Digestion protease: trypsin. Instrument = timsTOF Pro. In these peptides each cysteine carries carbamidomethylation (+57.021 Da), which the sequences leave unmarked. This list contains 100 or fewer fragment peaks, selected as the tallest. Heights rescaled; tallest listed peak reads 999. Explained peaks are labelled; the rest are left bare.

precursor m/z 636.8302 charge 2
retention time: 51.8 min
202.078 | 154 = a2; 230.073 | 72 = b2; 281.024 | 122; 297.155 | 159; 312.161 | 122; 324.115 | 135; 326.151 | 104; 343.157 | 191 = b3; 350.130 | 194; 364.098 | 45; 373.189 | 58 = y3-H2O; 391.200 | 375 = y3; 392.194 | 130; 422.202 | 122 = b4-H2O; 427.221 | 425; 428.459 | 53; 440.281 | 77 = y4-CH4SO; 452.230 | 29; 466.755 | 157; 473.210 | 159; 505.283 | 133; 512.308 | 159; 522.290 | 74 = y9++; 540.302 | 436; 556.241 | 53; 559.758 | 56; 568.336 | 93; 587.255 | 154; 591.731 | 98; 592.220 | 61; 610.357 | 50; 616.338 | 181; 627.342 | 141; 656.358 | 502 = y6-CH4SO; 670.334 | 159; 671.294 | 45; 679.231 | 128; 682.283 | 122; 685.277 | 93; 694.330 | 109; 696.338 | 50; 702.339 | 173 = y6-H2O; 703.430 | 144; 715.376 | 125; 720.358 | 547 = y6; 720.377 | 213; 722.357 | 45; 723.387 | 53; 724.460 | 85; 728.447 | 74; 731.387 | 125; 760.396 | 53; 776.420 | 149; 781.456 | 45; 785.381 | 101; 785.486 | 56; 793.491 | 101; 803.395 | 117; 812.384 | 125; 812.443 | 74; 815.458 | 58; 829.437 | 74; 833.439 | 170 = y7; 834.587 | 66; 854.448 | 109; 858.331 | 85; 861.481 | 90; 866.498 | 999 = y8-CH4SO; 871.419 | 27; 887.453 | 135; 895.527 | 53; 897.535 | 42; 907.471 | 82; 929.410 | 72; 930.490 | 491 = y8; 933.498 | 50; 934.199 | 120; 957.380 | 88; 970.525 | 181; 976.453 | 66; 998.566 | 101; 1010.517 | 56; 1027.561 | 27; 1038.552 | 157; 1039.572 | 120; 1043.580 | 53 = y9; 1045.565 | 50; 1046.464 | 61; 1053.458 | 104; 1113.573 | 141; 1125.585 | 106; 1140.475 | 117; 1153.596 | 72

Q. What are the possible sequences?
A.
1. NDLPITDLPM[Oxidation]K: 95%

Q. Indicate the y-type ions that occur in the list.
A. y3, y6, y7, y8 and y9.

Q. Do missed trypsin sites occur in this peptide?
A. Missed sites: 0.

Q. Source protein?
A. DBH-like monooxygenase protein 2 homolog (LOC113120504, A0A6P6RLI1, Carassius auratus), residues 142 to 152; it is shared, with other genes numbering 11.